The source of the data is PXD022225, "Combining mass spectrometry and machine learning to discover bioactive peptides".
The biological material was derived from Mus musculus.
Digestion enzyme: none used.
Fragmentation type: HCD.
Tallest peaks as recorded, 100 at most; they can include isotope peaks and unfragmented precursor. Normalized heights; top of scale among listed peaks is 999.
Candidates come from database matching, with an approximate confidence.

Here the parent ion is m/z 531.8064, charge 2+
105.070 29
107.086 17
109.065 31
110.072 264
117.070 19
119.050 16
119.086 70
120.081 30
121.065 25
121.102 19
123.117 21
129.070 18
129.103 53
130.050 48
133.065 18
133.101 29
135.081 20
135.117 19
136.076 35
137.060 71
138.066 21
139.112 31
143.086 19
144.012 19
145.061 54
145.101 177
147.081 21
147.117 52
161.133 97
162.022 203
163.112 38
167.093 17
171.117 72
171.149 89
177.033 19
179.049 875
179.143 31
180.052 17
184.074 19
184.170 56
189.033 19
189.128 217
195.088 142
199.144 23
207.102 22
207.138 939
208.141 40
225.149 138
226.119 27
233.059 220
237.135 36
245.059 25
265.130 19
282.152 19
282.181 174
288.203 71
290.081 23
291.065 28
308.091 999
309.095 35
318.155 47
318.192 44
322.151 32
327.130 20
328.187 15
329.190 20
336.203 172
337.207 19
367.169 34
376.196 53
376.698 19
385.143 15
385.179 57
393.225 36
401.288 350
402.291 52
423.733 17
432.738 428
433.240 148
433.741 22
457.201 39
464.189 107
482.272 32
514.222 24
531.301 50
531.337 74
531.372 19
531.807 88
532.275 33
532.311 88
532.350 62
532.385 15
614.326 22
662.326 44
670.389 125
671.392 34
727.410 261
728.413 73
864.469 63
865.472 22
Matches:
- VVHGPGDIRL [0.99]
Mods: none; Formula: C47H79N15O13; Precursor mass error: +0.1 ppm; Explained intensity: 29%; Bond coverage: 6 of 9
What each peak is:
* 110.072 = immonium H
* 171.149 = a2
* 199.144 = b2
* 288.203 = y2
* 318.192 = b3-18
* 327.130 = int. GPGD
* 336.203 = b3
* 337.207 = b3+i
* 393.225 = b4
* 401.288 = y3
* 402.291 = y3+i
* 423.733 = y8-18(2+)
* 432.738 = y8(2+)
* 433.240 = y8(2+)+i
* 433.741 = y8(2+)+2i
* 482.272 = y9(2+)
* 531.807 = prec(2+)
* 532.311 = prec(2+)+i
* 662.326 = b7
* 670.389 = y6
* 671.392 = y6+i
* 727.410 = y7
* 728.413 = y7+i
* 864.469 = y8
* 865.472 = y8+i